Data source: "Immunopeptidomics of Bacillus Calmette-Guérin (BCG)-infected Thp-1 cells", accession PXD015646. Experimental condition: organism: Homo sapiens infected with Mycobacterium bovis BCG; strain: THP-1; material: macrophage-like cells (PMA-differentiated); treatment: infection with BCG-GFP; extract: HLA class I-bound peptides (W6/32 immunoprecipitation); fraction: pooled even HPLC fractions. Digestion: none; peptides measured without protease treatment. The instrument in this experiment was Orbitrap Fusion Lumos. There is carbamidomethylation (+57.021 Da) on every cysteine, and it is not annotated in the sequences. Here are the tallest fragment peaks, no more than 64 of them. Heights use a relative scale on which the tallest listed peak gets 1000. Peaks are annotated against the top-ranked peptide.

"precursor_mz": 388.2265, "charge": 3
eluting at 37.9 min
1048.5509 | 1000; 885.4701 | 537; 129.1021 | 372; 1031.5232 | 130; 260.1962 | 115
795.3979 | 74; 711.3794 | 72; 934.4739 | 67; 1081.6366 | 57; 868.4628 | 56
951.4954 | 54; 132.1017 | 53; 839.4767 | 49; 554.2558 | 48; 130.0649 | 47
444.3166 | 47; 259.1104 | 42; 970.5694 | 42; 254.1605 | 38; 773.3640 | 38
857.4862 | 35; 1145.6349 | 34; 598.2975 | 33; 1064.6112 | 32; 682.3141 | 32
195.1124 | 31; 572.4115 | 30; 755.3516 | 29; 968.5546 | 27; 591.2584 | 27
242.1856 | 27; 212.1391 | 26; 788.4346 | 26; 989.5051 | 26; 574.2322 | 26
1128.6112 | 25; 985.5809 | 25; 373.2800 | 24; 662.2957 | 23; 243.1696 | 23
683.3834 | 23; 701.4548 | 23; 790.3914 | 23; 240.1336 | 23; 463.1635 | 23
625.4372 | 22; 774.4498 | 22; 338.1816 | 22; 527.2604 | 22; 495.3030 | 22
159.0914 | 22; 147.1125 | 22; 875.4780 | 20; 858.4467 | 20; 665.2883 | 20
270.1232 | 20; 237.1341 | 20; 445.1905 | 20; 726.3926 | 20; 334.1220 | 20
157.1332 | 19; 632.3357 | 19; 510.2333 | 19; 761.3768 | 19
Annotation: 132.1017: y1 +L, 260.1962: y2 +K, 373.2800: y3 +I, 444.3166: y4 +A, 572.4115: y5 +K, 701.4548: y6 +E, 591.2584: b4, 790.3914: b6 +KA, 242.1856: y2-H2O, 243.1696: y2-NH3, 970.5694: y8-CH4SO, 212.1391: b2-CH4SO, 259.1104: b2-NH3, 445.1905: b3-NH3, 527.2604: b4-CH4SO, 574.2322: b4-NH3, 726.3926: b6-CH4SO, 773.3640: b6-NH3, 839.4767: b7-CH4SO, 885.4701: b7-H2O, 463.1635: int M[Oxidation]WE, 159.0914: immonium W
Likeliest peptide: KM[Oxidation]WEKAIKL
P(correct): 0.99
Not ruled out: nothing close
Precursor error: -0.3 ppm | Intensity explained: 31% | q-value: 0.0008 | Source protein: Dedicator of cytokinesis protein 5 (DOCK5, Q9H7D0) | Location: 1312-1320 | Order not shown by the fragments: K1-W3